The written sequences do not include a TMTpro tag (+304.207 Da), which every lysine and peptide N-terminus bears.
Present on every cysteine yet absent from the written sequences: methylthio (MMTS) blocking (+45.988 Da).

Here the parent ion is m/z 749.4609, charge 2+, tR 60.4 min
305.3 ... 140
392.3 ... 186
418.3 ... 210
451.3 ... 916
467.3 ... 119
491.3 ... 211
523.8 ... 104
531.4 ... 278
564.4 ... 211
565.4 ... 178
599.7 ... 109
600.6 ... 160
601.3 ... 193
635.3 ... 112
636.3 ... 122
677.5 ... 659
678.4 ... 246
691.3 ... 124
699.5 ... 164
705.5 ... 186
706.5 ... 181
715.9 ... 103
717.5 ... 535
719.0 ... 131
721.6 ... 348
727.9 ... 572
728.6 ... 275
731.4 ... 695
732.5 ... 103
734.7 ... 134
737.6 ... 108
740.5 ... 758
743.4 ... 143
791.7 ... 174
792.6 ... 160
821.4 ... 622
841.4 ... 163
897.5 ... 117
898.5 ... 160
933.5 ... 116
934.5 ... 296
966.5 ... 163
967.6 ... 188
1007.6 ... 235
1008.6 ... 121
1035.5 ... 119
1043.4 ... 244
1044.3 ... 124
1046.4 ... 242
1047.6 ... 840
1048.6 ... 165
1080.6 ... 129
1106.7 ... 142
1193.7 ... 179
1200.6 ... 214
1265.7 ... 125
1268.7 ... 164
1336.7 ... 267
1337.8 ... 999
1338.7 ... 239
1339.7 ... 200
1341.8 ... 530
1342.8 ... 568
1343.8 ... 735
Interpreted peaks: b1 (392.3), y1 (451.3), b2 (491.3), y2 (564.4), y3 (677.5), y3 iso1 (678.4), precursor-18^2 (740.5), y4 (792.6), b5 (821.4), b6 (934.5), y6 (1007.6), y6 iso1 (1008.6), b7 (1047.6), b7 iso1 (1048.6), y7 (1106.7)
Putative peptide: SVSQDLIK
Certainty: very strong
Mods: only the fixed ones | Calculated monoisotopic mass: 1496.9059 Da | Explained intensity: 33% | Bond coverage: 6 of 7 | Precursor neutral mass: 1496.907 Da | Residues whose order the peaks leave open: S3-Q4

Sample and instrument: The sample was taken from Homo sapiens. The sample: strain: neuroblastoma cell line expressing inducible ALK-BirA*; material: cells; extract: streptavidin pull-down of biotinylated proteins. Protein digestion was performed with trypsin. Acquired on Orbitrap Fusion Lumos with CID. Low-resolution MS/MS; allow 0.5 m/z on fragment masses.